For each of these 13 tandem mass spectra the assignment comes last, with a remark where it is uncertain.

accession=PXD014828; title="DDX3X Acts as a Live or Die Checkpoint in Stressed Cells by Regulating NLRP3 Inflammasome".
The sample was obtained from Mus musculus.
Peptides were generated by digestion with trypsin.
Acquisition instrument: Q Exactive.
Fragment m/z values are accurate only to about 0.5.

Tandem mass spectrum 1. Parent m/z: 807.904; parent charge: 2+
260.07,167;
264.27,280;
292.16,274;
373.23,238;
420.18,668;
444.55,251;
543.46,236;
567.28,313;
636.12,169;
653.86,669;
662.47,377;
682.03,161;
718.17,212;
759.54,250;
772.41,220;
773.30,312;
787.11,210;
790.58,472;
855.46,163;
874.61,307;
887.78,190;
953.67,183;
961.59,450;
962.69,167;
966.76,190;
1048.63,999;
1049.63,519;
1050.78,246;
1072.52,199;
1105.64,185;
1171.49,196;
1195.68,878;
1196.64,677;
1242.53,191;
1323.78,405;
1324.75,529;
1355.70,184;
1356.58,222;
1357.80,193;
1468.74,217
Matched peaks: 260.07 y2 +LK | 373.23 y3 +I | 444.55 y4 +A | 543.46 y5 +V | 759.54 y7 +SE | 874.61 y8 +D | 961.59 y9 +S | 1048.63 y10 +S | 1195.68 y11 +F | 1323.78 y12 +Q | 662.47 y12++ | 292.16 b2 +[+57.0215]-SF | 420.18 b3 +Q | 567.28 b4 +F | 1072.52 b9 | 1171.49 b10 +V | 1242.53 b11 +A | 1355.70 b12 +I | 1468.74 b13 +L | 264.27 a2 | 962.69 y9 isotope | 1049.63 y10 isotope | 1196.64 y11 isotope
Proposed sequence: [+57.0215]-SFQFSSDSEVAILK
Reliability: moderate, 65%
Measured neutral mass: 1613.793 Da

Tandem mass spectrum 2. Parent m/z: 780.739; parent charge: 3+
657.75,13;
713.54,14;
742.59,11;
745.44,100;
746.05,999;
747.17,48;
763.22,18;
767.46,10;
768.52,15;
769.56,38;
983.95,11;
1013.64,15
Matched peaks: no ion series assigned
Proposed sequence: none found
Measured neutral mass: 2339.195 Da

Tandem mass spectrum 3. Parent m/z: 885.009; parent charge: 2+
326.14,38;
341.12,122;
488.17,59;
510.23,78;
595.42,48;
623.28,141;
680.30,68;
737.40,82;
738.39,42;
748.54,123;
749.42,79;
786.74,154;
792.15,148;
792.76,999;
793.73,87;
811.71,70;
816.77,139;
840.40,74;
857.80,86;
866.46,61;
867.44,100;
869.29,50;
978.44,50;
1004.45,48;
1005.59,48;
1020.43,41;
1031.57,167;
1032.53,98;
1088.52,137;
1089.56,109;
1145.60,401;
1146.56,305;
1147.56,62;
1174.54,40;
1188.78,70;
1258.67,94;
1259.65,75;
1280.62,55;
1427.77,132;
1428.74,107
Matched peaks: 510.23 y4 | 623.28 y5 +I | 738.39 y6 +N[+0.9840] | 867.44 y7 +E | 1427.77 y11 | 1031.57 b8 | 1259.65 b10 +N[+0.9840]I | 748.54 b12++ +VH | 1032.53 b8 isotope | 1428.74 y11 isotope
Proposed sequence: ELVLKYREN[+0.9840]IVHVR
Reliability: high, 90%
Elemental formula: C80H133N23O22
Monoisotopic mass: 1767.9996 Da
Matched intensity: 22%
Measured neutral mass: 1768.003 Da

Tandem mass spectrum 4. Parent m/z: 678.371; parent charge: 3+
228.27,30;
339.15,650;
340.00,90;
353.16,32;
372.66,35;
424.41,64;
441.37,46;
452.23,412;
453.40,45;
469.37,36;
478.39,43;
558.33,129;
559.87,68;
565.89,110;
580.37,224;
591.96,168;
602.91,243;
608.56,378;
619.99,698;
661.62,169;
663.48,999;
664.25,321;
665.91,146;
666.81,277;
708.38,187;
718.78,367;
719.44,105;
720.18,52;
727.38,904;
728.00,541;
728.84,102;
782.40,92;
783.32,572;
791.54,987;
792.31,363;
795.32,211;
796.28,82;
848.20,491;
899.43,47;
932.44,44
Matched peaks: no ion series assigned
Proposed sequence: no confident match
Measured neutral mass: 2032.091 Da

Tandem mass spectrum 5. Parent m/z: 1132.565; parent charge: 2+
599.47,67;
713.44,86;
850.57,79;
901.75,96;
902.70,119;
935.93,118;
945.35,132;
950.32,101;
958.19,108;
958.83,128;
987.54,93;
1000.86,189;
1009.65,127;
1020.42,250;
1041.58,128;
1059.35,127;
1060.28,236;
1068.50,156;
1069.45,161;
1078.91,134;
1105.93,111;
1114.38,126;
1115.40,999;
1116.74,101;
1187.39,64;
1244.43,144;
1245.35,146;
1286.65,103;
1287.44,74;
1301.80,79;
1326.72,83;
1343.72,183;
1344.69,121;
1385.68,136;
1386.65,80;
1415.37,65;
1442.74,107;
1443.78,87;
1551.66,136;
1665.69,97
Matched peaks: 599.47 y5 | 713.44 y6 +N | 850.57 y7 +H | 1020.42 y9 +GL | 1343.72 y11 +H[+57.0215]E | 1442.74 y12 +V | 1115.40 b10 | 1244.43 b11 +E | 1301.80 b12 +G | 1551.66 b14 +LH | 1665.69 b15 +N | 945.35 y8-H2O | 1344.69 y11 isotope | 1443.78 y12 isotope
Proposed sequence: GSLFAC[+57.0215]SVVH[+57.0215]EGLHNHLTTK
Reliability: very low, 30%
Other candidates: [+57.0215]-GSLFAC[+57.0215]SVVHEGLHNHLTTK [very low, 25%]; GSLFAC[+57.0215]SVVHE[+57.0215]GLHNHLTTK [very low, 15%]
Too few site-determining ions to place the modification firmly.
Measured neutral mass: 2263.115 Da

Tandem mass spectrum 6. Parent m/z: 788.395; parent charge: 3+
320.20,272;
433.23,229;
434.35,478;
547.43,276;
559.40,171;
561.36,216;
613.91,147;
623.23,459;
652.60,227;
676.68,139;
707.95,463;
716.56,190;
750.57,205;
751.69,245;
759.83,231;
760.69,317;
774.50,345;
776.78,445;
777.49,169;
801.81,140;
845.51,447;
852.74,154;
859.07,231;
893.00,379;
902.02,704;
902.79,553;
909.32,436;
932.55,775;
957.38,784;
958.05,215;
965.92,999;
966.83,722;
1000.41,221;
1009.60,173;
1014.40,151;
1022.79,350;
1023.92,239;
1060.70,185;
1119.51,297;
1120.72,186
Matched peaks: no ion series assigned
Proposed sequence: no peptide assigned
Measured neutral mass: 2362.163 Da

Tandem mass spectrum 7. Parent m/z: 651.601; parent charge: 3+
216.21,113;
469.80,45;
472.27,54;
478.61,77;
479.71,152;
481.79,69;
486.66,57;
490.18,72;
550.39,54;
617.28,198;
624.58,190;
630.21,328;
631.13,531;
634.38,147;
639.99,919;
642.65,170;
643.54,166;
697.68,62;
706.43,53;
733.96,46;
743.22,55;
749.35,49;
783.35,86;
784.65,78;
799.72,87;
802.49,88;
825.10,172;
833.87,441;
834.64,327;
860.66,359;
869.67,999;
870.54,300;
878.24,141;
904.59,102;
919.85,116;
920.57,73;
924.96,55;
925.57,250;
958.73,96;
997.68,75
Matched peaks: 733.96 y12++ | 783.35 y13++ +V | 833.87 y14++ +T | 869.67 y15++ +A | 919.85 y16++ +T | 802.49 b8 | 550.39 b11++ +D[+37.9469]GS | 860.66 b15++ | 825.10 y14-H2O++ | 216.21 b2 or y2-H2O
Proposed sequence: NTATVLDSDGSYFM[+15.9949]YSK and a calcium ion in place of two protons (+37.947 Da), position not fixed by the fragments
Reliability: low, 40%
Measured neutral mass: 1951.781 Da

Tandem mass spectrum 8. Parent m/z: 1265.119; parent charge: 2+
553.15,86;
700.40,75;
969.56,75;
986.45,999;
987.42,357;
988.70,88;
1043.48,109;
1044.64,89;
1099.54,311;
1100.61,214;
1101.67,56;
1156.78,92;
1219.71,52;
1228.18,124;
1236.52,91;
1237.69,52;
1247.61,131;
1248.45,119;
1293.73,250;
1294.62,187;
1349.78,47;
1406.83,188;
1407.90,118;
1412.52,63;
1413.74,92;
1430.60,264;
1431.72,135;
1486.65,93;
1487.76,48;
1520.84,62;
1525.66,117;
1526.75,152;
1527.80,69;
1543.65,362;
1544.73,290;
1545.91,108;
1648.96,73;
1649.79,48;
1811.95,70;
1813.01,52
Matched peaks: 986.45 y8 | 1099.54 y9 +L | 1293.73 y10 +H[+57.0215] | 1406.83 y11 +L | 1648.96 y13 +EI | 1811.95 y14 +Y | 1236.52 b10 | 1430.60 b11 +H[+57.0215] | 1543.65 b12 +L | 969.56 y8-NH3 | 553.15 b5-H2O | 700.40 b6-H2O | 1219.71 b10-NH3 | 1412.52 b11-H2O | 1413.74 b11-NH3 | 1525.66 b12-H2O | 1526.75 b12-NH3 | 987.42 y8 isotope | 1100.61 y9 isotope | 1237.69 b10 isotope | 1294.62 y10 isotope | 1407.90 y11 isotope | 1431.72 b11 isotope | 1527.80 b12-NH3 isotope | 1544.73 b12 isotope | 1649.79 y13 isotope | 1813.01 y14 isotope
Proposed sequence: EQQNAFYEILH[+57.0215]LPNLTEEQR
Reliability: very low, 35%
Measured neutral mass: 2528.223 Da

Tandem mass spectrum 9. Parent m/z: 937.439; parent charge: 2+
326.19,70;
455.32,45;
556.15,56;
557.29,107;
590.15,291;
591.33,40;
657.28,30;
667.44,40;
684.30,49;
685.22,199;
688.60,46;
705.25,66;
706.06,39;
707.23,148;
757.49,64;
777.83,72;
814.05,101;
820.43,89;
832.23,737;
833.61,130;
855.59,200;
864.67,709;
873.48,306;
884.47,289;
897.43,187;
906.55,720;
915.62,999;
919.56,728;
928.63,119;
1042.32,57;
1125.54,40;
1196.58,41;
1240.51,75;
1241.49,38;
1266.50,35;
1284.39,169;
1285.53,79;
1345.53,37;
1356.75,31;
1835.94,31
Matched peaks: 590.15 y6 | 705.25 y7 +D | 1345.53 y13 | 832.23 b8 | 1284.39 b12 | 864.67 b17++ | 326.19 b3-NH3 | 1266.50 b12-H2O | 928.63 p-H2O++ | 591.33 y6 isotope | 706.06 y7 isotope | 1285.53 b12 isotope
Proposed sequence: TLKGETTTEAVDAATAEK plus a calcium ion in place of two protons (+37.947 Da), site not determined
Reliability: low, 40%
Measured neutral mass: 1872.863 Da

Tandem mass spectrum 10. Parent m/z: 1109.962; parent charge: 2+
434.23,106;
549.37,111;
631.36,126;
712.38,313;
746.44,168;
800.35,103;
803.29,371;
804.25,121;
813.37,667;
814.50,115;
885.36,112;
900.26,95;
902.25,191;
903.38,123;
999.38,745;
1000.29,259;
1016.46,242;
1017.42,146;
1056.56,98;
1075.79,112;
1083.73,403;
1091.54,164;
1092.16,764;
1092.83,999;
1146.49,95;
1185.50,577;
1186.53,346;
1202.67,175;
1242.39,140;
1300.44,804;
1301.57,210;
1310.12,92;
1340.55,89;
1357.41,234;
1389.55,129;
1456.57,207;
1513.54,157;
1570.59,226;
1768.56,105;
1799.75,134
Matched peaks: no ion series assigned
Proposed sequence: unidentified
Measured neutral mass: 2217.909 Da

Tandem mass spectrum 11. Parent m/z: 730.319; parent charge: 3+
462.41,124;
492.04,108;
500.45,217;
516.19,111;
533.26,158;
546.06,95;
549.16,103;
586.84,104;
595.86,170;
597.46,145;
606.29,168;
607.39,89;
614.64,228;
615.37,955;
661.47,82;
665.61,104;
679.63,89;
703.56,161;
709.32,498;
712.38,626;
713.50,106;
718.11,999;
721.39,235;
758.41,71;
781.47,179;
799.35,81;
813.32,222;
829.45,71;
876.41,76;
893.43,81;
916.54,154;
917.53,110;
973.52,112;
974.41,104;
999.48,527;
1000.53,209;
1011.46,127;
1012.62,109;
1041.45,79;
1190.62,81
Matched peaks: 549.16 y5 | 712.38 y6 +Y | 813.32 y7 +T | 999.48 y8 +W | 500.45 y8++ | 1190.62 b11 | 595.86 b11++ | 876.41 y16-H2O++ | 516.19 b4-H2O | 586.84 b11-H2O++ | 713.50 y6 isotope | 1000.53 y8 isotope
Proposed sequence: [+57.0215]-QYANDNGVDGVWTYDDATK
Reliability: very low, 20%
Other candidates: QYANDNGVD[+57.0215]GVWTYDDATK [very low, 15%]
Too few site-determining ions to place the modification firmly.
Measured neutral mass: 2187.935 Da

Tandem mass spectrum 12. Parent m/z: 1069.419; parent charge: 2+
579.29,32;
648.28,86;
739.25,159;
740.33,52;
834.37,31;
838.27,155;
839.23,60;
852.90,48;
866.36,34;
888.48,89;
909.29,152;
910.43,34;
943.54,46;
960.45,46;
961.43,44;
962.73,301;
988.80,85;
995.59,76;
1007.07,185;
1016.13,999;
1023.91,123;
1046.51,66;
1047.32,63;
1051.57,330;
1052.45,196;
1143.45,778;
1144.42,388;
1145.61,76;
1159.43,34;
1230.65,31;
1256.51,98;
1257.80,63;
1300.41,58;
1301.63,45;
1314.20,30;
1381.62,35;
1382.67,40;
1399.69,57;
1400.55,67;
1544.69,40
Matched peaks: 579.29 y4 | 739.25 y5 +C[+57.0215] | 838.27 y6 +V | 909.29 y7 +A | 1046.51 y8 +H | 1143.45 y9 +P | 1256.51 y10 +L | 1544.69 y12 +C[+57.0215]Q | 852.90 y13++ +C[+57.0215] | 888.48 y14++ +A | 995.59 b8 | 1300.41 b11 +PHA | 1399.69 b12 +V | 1381.62 b12-H2O | 1382.67 b12-NH3 | 740.33 y5 isotope | 839.23 y6 isotope | 910.43 y7 isotope | 1144.42 y9 isotope
Proposed sequence: GSW[+31.9898]AC[+57.0215]C[+57.0215]QLPHAVC[+57.0215]C[+57.0215]EDR
Reliability: high, 85%
Elemental formula: C84H128N28O30S4
Monoisotopic mass: 2136.8234 Da
Matched intensity: 45%
Measured neutral mass: 2136.823 Da

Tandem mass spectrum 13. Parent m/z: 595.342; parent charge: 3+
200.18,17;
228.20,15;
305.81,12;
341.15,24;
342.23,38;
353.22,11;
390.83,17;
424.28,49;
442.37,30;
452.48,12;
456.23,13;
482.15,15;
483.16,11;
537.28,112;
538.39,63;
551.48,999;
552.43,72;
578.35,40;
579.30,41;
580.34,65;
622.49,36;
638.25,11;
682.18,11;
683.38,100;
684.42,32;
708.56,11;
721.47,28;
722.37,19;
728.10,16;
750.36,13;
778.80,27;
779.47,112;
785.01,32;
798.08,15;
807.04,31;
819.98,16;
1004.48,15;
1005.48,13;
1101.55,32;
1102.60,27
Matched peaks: 622.49 y5 | 721.47 y6 +V | 1101.55 y9 +PPW | 551.48 y9++ | 778.80 y13++ | 341.15 b3 +[+57.0215]-AVI | 442.37 b4 +T | 683.38 b6 +LQ | 342.23 b6++ | 424.28 b4-H2O | 537.28 b5-H2O | 684.42 b6 isotope | 1102.60 y9 isotope
Proposed sequence: [+57.0215]-AVITLQPPWVSIFQK
Reliability: moderate, 70%
Measured neutral mass: 1783.004 Da